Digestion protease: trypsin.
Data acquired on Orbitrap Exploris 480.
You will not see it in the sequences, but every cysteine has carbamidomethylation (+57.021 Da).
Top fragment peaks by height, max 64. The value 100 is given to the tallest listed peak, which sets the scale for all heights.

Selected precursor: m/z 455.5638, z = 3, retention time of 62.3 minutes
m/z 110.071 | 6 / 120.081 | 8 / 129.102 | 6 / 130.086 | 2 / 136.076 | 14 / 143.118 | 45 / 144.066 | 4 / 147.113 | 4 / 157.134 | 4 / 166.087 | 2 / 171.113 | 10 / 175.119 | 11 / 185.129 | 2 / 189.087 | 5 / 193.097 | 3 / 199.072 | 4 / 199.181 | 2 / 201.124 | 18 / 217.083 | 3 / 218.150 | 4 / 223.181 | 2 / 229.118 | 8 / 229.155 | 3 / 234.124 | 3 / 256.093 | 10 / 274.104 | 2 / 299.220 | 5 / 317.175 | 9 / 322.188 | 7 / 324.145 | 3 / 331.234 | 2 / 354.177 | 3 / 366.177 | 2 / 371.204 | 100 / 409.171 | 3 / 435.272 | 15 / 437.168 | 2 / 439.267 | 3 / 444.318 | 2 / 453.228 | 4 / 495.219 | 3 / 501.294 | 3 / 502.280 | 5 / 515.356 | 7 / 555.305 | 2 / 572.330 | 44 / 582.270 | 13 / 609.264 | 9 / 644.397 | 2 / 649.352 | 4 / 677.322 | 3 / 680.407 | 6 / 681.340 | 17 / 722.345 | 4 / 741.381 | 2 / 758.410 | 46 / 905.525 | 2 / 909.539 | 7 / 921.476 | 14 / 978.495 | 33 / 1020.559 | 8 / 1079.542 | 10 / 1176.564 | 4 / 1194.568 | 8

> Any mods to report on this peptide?
The answer is no.

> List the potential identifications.
AVDTGYWHLFR, 99%

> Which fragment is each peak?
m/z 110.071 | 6 [H immonium] / 120.081 | 8 [F immonium] / 129.102 | 6 [none] / 130.086 | 2 [none] / 136.076 | 14 [Y immonium] / 143.118 | 45 [a2] / 144.066 | 4 [none] / 147.113 | 4 [none] / 157.134 | 4 [none] / 166.087 | 2 [none] / 171.113 | 10 [b2] / 175.119 | 11 [y1] / 185.129 | 2 [none] / 189.087 | 5 [internal DT-CO] / 193.097 | 3 [none] / 199.072 | 4 [internal DT-H2O] / 199.181 | 2 [none] / 201.124 | 18 [none] / 217.083 | 3 [internal DT] / 218.150 | 4 [none] / 223.181 | 2 [none] / 229.118 | 8 [none] / 229.155 | 3 [none] / 234.124 | 3 [none] / 256.093 | 10 [internal DTG-H2O] / 274.104 | 2 [internal DTG] / 299.220 | 5 [none] / 317.175 | 9 [none] / 322.188 | 7 [y2] / 324.145 | 3 [internal WH] / 331.234 | 2 [none] / 354.177 | 3 [none] / 366.177 | 2 [none] / 371.204 | 100 [none] / 409.171 | 3 [none] / 435.272 | 15 [y3] / 437.168 | 2 [internal DTGY] / 439.267 | 3 [none] / 444.318 | 2 [none] / 453.228 | 4 [none] / 495.219 | 3 [none] / 501.294 | 3 [none] / 502.280 | 5 [none] / 515.356 | 7 [none] / 555.305 | 2 [y4-NH3] / 572.330 | 44 [y4] / 582.270 | 13 [none] / 609.264 | 9 [none] / 644.397 | 2 [none] / 649.352 | 4 [none] / 677.322 | 3 [none] / 680.407 | 6 [none] / 681.340 | 17 [none] / 722.345 | 4 [none] / 741.381 | 2 [y5-NH3] / 758.410 | 46 [y5] / 905.525 | 2 [none] / 909.539 | 7 [none] / 921.476 | 14 [y6] / 978.495 | 33 [y7] / 1020.559 | 8 [none] / 1079.542 | 10 [y8] / 1176.564 | 4 [y9-H2O] / 1194.568 | 8 [y9]

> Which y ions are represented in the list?
y1, y2, y3, y4, y5, y6, y7, y8 and y9.

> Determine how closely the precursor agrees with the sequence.
Using the theoretical m/z of 455.5630, one obtains an error of +1.6 ppm.

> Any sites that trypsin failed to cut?
None.

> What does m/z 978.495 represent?
Peak at m/z 978.495, assigned y7: the last 7 residues (GYWHLFR), charge 1+.